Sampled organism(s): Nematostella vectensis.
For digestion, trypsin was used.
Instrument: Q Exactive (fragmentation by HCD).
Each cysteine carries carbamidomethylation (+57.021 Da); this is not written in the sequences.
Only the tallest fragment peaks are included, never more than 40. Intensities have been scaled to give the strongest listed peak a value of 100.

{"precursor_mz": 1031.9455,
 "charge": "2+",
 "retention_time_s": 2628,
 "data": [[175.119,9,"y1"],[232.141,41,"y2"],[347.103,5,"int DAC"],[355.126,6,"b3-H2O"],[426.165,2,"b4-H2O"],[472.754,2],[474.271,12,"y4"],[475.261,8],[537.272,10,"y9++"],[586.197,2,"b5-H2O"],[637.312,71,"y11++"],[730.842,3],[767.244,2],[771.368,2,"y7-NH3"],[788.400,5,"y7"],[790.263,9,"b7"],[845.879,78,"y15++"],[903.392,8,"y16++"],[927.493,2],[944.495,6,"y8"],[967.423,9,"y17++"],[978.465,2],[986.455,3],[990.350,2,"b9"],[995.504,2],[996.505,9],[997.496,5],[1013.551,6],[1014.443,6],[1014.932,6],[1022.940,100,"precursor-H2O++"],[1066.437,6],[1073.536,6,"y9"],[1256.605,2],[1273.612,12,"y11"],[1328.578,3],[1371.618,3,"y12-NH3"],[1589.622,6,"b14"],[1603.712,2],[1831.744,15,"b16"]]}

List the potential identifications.
EQDACADAEERNAELEGR
Match confidence: secure, 99%

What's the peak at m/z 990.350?
The peak at m/z 990.350 is b9: the first 9 residues (EQDACADAE), charge 1+.

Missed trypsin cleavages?
The peptide has 1, after R11.